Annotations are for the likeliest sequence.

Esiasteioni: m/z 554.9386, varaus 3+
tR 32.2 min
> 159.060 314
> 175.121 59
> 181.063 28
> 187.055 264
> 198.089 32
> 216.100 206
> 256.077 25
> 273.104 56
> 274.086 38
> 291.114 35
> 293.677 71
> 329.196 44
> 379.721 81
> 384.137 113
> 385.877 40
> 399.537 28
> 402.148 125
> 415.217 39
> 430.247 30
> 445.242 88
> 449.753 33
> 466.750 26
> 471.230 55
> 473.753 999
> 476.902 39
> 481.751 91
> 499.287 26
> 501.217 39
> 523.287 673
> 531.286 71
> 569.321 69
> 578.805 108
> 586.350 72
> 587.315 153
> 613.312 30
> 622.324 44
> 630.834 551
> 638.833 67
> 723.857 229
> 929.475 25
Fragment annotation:
- y1 +R, 175.121
- y5, 586.350
- y5(2+), 293.677
- y6(2+) +A, 329.196
- y7(2+) +T, 379.721
- y8(2+) +M, 445.242
- y9(2+) +G, 473.753
- y10(2+) +V, 523.287
- y11(2+) +Q, 587.315
- y12(2+) +S, 630.834
- y5-17, 569.321
- y9-17, 929.475
- y11-17(2+), 578.805
- y12-17(2+), 622.324
- internal-SQ-18, 198.089
- internal-SQ, 216.100
Sequence: [Carbamyl]-KC[Carbamidomethyl]ASQVGMTAPGTRR
Confidence: 85%
Other contenders: another sequence or form (15%)
Modified residues: carbamylation on the N-terminus and carbamidomethylation on C2
Monoisotopic mass: 1661.8090 Da
Bond coverage: 9 of 14
Protein: Calponin-2 (CNN2, Q99439)
Stretches of unproven order: K1-A3, P11-R14

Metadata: Sample organism: Homo sapiens. Fragmentation used: HCD.